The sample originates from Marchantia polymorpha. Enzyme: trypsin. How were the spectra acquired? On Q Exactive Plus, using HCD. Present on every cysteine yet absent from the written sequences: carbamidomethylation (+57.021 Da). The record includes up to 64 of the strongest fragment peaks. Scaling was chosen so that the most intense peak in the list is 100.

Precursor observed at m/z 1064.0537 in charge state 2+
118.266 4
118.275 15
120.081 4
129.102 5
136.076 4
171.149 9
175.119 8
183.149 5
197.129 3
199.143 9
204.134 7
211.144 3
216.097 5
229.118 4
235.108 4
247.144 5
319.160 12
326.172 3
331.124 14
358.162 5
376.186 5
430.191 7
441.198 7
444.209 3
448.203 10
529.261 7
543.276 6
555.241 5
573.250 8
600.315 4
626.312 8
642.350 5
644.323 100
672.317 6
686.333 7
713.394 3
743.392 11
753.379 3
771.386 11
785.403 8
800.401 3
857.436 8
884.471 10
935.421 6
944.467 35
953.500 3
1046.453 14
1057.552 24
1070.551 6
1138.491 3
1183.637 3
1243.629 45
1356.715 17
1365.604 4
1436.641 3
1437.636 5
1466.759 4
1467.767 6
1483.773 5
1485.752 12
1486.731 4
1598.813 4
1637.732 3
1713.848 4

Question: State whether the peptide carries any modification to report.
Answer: None to report.

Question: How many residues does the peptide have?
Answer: It has 19 residues.

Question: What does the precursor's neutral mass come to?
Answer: 2126.093 Da; that is (m/z − 1.00728) times 2.

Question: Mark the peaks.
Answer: y(2) +GK = 204.134, y(3) +D = 319.160, y(4) +E = 448.203, y(6) +PV = 644.323, y(7) +V = 743.392, y(8) +N = 857.436, y(9) +S = 944.467, y(10) +L = 1057.552, y(11) +W = 1243.629, y(12) +I = 1356.715, y(13) +E = 1485.752, b(2) +VV = 199.143, b(5) +SQD = 529.261, b(6) +L = 642.350, b(7) +E = 771.386, b(8) +I = 884.471, b(9) +W = 1070.551, b(10) +L = 1183.637, b(13) +SNV = 1483.773, y(1)-H2O = 129.102, y(4)-H2O = 430.191, y(6)-H2O = 626.312, b(7)-H2O = 753.379, b(13)-NH3 = 1466.759, a(2) = 171.149, internal VP = 197.129, internal SQ = 216.097, internal DL = 229.118, internal PVE = 326.172, internal SQD = 331.124, internal DLE = 358.162, internal PVED = 441.198, internal SQDL = 444.209, b(13)-NH3 isotope = 1467.767

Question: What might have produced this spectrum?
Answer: VVSQDLEIWLSNVPVEDGK, 0.99